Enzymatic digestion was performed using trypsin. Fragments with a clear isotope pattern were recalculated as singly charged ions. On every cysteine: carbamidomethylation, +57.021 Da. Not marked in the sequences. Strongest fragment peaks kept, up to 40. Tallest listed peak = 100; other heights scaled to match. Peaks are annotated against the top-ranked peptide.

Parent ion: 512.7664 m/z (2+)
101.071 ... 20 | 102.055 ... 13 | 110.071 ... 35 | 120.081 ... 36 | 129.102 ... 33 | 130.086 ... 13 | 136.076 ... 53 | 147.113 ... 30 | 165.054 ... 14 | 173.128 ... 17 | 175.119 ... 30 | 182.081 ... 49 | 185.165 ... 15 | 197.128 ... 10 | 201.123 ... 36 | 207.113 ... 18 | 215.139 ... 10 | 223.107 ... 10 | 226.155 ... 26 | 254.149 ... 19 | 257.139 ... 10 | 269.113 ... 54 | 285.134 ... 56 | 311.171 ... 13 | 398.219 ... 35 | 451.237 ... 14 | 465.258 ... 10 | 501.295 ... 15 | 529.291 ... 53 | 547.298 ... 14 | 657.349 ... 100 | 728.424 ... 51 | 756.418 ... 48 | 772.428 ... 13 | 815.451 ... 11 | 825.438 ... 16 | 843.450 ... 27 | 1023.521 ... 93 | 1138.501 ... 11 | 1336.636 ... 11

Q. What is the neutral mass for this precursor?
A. First m/z − 1.00728, then × 2: 1023.518 Da.

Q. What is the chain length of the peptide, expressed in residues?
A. 8 residues long.

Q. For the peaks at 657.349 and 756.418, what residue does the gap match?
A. The interval measures 99.069 and matches valine (V), residue mass 99.068.

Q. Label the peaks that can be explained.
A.
101.07 imm. Q
136.08 imm. Y
182.08 y(1)
269.11 y(2)
501.30 a(4)
529.29 b(4)
657.35 b(5)
728.42 a(6)
756.42 b(6)
815.45 a(7)
825.44 b(7)-H2O
843.45 b(7)

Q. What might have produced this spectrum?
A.
- RCIVQVSY | 0.98

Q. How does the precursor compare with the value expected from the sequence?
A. Using the theoretical m/z of 512.7659, one obtains an error of +1.1 ppm.